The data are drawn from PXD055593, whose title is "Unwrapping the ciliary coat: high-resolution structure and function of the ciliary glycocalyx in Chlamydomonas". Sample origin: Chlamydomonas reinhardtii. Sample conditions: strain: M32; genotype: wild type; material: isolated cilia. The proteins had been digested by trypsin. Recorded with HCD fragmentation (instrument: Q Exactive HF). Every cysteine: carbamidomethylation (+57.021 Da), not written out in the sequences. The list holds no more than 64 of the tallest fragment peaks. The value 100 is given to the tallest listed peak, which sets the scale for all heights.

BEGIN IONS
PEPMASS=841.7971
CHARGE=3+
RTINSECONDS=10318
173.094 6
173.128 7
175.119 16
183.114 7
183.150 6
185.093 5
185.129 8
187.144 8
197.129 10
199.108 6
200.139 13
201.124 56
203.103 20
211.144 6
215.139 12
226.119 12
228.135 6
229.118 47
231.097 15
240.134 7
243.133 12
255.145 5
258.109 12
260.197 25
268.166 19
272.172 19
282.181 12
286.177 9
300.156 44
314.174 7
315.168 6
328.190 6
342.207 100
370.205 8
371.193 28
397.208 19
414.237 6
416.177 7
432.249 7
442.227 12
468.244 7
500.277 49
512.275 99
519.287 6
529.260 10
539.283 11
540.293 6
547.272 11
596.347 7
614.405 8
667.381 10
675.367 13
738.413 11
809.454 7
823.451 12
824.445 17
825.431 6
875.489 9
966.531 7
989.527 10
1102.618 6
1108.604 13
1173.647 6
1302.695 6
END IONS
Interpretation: DLAAAKPALDAALEALNSIKDGDIK, 0.99
Molecular formula: C110H187N29O38 | Monoisotopic mass: 2522.3592 Da | Cleavages seen: 18 of 24 | Stretches of unproven order: D1-L2, K6-P7, L9-D10, S18-I19, G22-D23, I24-K25
Peak labels: a2 at 201.124, b2 at 229.118, internal-DAA at 258.109, y2 at 260.197, internal-PAL at 282.181, b3 at 300.156, internal-ALE at 314.174, internal-LNS at 315.168, b4 at 371.193, internal-PALD at 397.208, y4-H2O at 414.237, internal-KDGD at 416.177, y4 at 432.249, b5 at 442.227, internal-PALDA at 468.244, b11^2+ at 519.287, y5-H2O at 529.260, internal-PALDAA at 539.283, y5 at 547.272, b7 at 667.381, y6 at 675.367, b8 at 738.413, y8 at 875.489, b10 at 966.531, y9 at 989.527, y10 at 1102.618, b12 at 1108.604, y11 at 1173.647, y12 at 1302.695